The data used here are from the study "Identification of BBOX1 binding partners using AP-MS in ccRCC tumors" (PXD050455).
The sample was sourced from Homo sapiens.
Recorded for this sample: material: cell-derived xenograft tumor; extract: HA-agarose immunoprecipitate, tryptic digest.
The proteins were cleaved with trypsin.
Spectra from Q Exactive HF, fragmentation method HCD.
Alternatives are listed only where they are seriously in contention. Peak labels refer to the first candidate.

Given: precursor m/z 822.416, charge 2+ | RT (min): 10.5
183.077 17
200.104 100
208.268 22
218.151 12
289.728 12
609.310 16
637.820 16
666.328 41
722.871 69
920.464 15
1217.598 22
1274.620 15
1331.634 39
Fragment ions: 183.077 is b(2)-NH3, 200.104 is b(2), 218.151 is y(2), 609.310 is y(12)^2+, 637.820 is y(13)^2+, 666.328 is y(14)^2+, 722.871 is y(15)^2+, 920.464 is y(9), 1217.598 is y(12), 1274.620 is y(13), 1331.634 is y(14)
Candidates:
- AQLGGPEAAKSDETAAK	fairly high
Elemental formula: C68H114N20O27; Calculated monoisotopic mass: 1642.8162 Da; Share of listed intensity explained: 91%; Bonds covered: 6 of 16; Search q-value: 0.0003; Protein match: Heat shock protein beta-1 (HSPB1, P04792); Residues: 189-205; Residues whose order the peaks leave open: A1-Q2, P6-A8, A9-A15, A16-K17